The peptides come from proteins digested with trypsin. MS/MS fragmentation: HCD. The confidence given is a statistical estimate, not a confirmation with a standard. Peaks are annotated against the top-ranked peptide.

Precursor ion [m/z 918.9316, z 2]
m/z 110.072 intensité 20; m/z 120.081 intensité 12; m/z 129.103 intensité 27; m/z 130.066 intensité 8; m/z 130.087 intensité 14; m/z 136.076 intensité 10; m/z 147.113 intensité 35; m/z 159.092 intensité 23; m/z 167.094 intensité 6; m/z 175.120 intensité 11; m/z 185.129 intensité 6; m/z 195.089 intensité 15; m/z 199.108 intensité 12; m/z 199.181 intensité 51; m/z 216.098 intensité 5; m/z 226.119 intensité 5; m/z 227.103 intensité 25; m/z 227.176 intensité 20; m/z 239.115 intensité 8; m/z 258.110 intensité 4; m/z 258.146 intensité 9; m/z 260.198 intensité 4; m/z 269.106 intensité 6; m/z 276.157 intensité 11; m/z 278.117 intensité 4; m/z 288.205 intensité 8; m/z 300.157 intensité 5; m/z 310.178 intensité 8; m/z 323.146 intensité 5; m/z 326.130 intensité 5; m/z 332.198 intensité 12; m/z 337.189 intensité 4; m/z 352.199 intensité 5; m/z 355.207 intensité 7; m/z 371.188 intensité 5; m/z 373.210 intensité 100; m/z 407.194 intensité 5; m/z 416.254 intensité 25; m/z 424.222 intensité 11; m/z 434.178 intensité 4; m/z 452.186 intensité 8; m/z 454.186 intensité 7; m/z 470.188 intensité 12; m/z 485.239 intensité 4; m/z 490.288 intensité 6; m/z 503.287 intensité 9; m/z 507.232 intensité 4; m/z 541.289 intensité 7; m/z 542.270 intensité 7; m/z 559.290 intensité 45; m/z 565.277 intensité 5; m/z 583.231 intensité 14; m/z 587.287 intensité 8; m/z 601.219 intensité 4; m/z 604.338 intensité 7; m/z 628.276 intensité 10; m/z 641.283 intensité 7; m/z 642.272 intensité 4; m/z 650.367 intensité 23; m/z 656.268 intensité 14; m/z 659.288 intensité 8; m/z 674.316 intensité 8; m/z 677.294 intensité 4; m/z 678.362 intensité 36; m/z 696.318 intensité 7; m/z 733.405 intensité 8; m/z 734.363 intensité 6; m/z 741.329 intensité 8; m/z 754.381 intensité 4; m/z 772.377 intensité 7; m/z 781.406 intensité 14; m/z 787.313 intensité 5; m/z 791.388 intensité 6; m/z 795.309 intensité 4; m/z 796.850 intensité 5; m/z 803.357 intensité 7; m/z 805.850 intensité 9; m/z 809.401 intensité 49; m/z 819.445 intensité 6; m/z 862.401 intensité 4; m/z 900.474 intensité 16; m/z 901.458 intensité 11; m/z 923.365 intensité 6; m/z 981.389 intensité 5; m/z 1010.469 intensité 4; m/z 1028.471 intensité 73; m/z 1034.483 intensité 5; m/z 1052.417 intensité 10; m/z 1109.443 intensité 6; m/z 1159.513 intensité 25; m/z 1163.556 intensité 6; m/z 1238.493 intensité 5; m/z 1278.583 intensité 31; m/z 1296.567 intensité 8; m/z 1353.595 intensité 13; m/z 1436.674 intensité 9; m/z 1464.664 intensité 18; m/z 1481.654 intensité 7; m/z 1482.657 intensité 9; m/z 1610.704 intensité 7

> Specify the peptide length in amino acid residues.
The peptide is 16 residues long.

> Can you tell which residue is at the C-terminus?
K, that is, lysine.

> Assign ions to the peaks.
immonium H = 110.072, y1-H2O+ = 129.103, y1-NH3+ = 130.087, y1+ = 147.113, immonium W = 159.092, int GH-CO = 167.094, int GH = 195.089, int PE-CO = 199.108, a2+ = 199.181, int PQ = 226.119, int PE = 227.103, b2+ = 227.176, int QE = 258.110, y2-H2O+ = 258.146, int HM = 269.106, y2+ = 276.157, int IEG = 300.157, int GAGH = 323.146, int GHM = 326.130, y3+ = 373.210, int PQED = 470.188, y4+ = 559.290, a7+ = 650.367, int PQEDW = 656.268, y5+ = 674.316, b7+ = 678.362, y13++ = 741.329, a8+ = 781.406, b8-H2O+ = 791.388, y14-H2O++ = 796.850, y6+ = 803.357, y14++ = 805.850, b8+ = 809.401, y15++ = 862.401, y8-H2O+ = 1010.469, y8+ = 1028.471, y9+ = 1159.513, b11+ = 1163.556, b12+ = 1278.583, y10+ = 1296.567, y11+ = 1353.595, a13+ = 1436.674, b13+ = 1464.664, y13+ = 1481.654, y13+ iso1 = 1482.657, y14+ = 1610.704

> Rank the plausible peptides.
LIEGAGHMPQEDWPEK, confident, 99%

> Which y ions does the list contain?
y1, y2, y3, y4, y5, y6, y8, y9, y10, y11, y13, y14 and y15.